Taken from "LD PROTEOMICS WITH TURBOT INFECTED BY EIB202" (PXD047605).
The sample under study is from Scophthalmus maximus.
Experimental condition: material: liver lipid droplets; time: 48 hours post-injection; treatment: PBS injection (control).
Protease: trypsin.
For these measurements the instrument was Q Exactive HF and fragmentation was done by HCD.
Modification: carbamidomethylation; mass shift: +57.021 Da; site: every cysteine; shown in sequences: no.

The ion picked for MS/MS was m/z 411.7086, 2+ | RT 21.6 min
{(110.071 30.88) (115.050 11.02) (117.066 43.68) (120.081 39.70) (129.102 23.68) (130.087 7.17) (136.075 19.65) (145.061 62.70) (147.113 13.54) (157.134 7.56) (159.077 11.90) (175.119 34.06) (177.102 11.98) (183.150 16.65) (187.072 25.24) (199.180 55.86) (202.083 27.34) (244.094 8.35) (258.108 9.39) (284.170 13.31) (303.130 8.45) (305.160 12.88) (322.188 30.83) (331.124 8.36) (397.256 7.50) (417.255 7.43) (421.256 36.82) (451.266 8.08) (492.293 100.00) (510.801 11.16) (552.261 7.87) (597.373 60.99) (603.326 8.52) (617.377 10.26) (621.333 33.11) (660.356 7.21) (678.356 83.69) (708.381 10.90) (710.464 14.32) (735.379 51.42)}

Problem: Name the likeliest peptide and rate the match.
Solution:
#1 SGGEAVFR: 99%

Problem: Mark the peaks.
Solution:
y4: 492.293
y6: 678.356
b2: 145.061
y7: 735.379
a2: 117.066
immonium F: 120.081
y3: 421.256
y1: 175.119
y5: 621.333
y2: 322.188
b3: 202.083
int(GE): 187.072
y2-NH3: 305.160
int(GE-CO): 159.077
int(GG): 115.050
int(GEA): 258.108
y5-H2O: 603.326
a4: 303.130
b4: 331.124
int(GGE): 244.094

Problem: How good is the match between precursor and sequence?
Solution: The m/z calculates to 411.7089, so the error is -0.6 ppm.

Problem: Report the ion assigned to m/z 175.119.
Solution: That's y1 at m/z 175.119, in other words the last residue (R), charge 1+.

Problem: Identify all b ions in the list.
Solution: b2, b3 and b4.